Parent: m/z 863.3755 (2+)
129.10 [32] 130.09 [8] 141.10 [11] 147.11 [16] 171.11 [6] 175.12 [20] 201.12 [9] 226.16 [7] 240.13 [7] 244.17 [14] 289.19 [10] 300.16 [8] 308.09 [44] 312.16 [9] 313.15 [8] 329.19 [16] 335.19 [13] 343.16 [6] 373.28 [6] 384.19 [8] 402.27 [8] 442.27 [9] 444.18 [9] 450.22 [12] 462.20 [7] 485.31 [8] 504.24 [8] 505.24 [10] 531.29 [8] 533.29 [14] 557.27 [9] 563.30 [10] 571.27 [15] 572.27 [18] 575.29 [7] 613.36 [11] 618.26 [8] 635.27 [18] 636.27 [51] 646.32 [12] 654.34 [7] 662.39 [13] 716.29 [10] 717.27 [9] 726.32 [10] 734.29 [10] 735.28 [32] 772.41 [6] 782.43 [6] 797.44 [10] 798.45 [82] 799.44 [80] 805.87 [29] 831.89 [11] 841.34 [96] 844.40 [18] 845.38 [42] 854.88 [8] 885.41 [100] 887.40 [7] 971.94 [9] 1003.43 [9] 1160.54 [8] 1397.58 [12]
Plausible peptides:
1. DGRDGAPGDPGESGEPGR - 90%
Modifications: none; Formula: C67H104N24O30; Matched intensity: 26%; Bond coverage: 6 of 17; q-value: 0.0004; Source protein: Collagen alpha-3(IX) chain precursor (col9a3, F1R1F1); Protein positions: 629-646; Measured neutral mass: 1724.736 Da
Assigned peaks: y1 at 175.12; y3-NH3 at 312.16; y3 at 329.19; b4 at 444.18; b8 at 726.32; y17 2+ at 805.87; b9 at 841.34; y9 at 885.41

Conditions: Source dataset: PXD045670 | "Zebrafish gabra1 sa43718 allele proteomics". Species: Danio rerio. Protein cleavage by trypsin. The instrument used was Q Exactive.